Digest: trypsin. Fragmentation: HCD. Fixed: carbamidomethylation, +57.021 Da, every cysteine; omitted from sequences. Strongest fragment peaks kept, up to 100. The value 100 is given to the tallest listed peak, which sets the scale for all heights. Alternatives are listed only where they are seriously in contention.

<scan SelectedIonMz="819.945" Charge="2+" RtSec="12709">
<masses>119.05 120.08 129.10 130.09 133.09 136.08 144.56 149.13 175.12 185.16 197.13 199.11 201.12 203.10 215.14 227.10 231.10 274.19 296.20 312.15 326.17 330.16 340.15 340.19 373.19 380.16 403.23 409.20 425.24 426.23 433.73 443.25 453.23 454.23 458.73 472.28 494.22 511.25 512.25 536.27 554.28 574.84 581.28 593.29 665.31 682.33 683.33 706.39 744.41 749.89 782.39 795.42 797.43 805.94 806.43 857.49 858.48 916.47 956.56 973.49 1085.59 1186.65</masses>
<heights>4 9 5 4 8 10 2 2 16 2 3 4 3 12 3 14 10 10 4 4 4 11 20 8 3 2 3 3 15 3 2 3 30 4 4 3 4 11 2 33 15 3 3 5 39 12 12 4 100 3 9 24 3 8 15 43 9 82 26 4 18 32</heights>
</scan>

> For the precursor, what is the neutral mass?
It is 1637.875 Da, since (m/z − 1.00728) × 2 gives that value.

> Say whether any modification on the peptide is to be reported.
Yes, cyclisation to pyroglutamate on the N-terminus.

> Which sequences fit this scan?
[Gln->pyro-Glu]-QEVITEVIPMLEVR, near certain, 99%

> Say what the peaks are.
| m/z | ion |
|---|---|
| 744.41 | y6 |
| 857.49 | y7 |
| 665.31 | b6-H2O |
| 536.27 | b5-H2O |
| 1186.65 | y10 |
| 453.23 | b4 |
| 956.56 | y8 |
| 340.15 | b3 |
| 1085.59 | y9 |
| 175.12 | y1 |
| 554.28 | b5 |
| 425.24 | a4 |
| 683.33 | b6 |
| 203.10 | internal TE-CO |
| 330.16 | internal TEV |
| 274.19 | y2 |
| 231.10 | internal TE |
| 782.39 | b7 |
| 312.15 | a3 |
| 215.14 | internal IT |
| 197.13 | internal IT-H2O |
| 403.23 | y3 |
| 443.25 | internal EVIT |